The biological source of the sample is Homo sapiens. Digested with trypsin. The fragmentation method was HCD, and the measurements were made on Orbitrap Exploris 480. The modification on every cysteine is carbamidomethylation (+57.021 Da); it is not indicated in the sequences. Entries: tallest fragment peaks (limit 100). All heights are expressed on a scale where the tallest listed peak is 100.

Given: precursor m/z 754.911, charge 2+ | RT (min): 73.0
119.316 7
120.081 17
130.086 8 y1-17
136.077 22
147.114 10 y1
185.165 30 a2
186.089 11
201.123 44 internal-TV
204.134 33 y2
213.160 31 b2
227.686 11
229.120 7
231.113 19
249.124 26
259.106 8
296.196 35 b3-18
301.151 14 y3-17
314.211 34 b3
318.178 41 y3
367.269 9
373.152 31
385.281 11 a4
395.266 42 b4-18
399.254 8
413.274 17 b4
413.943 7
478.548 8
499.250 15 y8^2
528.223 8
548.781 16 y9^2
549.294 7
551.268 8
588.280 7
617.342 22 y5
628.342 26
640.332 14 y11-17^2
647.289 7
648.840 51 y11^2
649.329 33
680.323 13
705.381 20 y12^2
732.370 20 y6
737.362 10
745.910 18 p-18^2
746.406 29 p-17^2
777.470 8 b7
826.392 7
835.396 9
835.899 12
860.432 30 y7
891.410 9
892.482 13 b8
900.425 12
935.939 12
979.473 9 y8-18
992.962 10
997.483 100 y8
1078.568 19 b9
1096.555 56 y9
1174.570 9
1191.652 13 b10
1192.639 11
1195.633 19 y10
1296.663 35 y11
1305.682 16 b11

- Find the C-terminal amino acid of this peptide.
  K = lysine.

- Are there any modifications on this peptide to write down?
  No modifications to list.

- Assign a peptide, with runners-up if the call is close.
  VLTVVHQDWLNGK, 99%

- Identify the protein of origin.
  Immunoglobulin heavy constant gamma 2 (IGHG2, P01859), residues 184 to 196.

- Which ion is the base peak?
  It is y8 at m/z 997.483: the last 8 residues (HQDWLNGK), charge 1+.

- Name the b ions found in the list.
  b2, b3, b4, b7, b8, b9, b10 and b11.